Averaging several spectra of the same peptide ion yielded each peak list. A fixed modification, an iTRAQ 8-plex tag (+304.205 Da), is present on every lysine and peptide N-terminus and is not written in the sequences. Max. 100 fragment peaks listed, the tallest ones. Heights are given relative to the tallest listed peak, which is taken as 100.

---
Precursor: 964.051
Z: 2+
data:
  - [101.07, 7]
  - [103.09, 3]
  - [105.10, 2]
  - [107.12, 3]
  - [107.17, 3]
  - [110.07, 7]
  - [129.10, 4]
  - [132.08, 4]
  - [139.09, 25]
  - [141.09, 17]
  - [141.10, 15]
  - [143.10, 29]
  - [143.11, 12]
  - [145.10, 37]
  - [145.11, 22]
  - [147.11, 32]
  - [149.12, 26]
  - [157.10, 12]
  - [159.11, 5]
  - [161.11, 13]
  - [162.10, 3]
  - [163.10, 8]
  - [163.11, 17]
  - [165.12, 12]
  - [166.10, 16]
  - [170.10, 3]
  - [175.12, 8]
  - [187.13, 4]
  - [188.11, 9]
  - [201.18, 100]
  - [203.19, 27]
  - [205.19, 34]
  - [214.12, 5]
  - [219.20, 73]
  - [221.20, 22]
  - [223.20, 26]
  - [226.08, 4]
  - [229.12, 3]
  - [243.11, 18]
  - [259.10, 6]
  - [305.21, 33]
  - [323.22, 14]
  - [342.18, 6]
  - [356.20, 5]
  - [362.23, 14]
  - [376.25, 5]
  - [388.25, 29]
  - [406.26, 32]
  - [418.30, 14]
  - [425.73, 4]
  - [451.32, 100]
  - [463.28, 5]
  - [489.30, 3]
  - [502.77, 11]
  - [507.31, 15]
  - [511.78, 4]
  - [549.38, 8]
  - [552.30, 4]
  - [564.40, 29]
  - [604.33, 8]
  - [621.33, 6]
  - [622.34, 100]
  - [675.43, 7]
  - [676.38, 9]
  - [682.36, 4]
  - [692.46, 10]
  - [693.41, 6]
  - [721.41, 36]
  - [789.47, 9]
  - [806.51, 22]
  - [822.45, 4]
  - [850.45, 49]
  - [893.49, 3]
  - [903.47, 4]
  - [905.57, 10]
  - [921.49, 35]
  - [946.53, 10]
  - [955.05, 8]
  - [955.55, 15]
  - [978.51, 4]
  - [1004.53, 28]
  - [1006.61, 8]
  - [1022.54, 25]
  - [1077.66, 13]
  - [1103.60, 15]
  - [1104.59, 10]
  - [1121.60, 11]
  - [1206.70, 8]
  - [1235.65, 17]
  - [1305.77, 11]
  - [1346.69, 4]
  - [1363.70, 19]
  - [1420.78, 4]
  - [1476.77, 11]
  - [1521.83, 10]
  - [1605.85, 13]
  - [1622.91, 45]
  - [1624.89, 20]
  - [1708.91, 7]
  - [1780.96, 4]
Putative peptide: TTDVEATVNQIK
Confidence in the match: 99%
Other contenders: none in contention
Monoisotopic mass: 1926.0883 Da | Intensity explained: 47% | Bond coverage: 11 of 11 | Protein match: 4-hydroxy-3-methylbut-2-en-1-yl diphosphate synthase (flavodoxin) (ispG, P62620) | Position in protein: 38-49 | Species: Escherichia coli | Residues whose order the peaks leave open: none
Fragment annotation: b3 (622.34) | y1 (451.32) | b5 (850.45) | b4 (721.41) | b6 (921.49) | tag ion (305.21) | b1 (406.26) | y2 (564.40) | b7-H2O (1004.53) | b7 (1022.54) | y4 (806.51) | b10 (1363.70) | internal-NQ (243.11) | b9 (1235.65) | precursor-NH3^2 (955.55) | b2 (507.31) | b8-H2O (1103.60) | y7 (1077.66) | b11 (1476.77) | b8 (1121.60) | y9 (1305.77) | y11 (1521.83) | y3 (692.46) | b8-H2O isotope (1104.59) | y5 (905.57) | y4-NH3 (789.47) | y8 (1206.70) | precursor-H2O^2 (955.05) | b3-H2O (604.33) | y6 (1006.61) | Imm-Q (101.07) | y3-NH3 (675.43) | internal-VNQ (342.18) | a4 (693.41) | internal-NQI (356.20) | internal-VN (214.12) | b6-H2O (903.47) | a5 (822.45) | y10 (1420.78) | b10-NH3 (1346.69) | a6 (893.49) | b2-H2O (489.30) | internal-VE (229.12)

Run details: The sample derives from Escherichia coli. Fragmentation | HCD.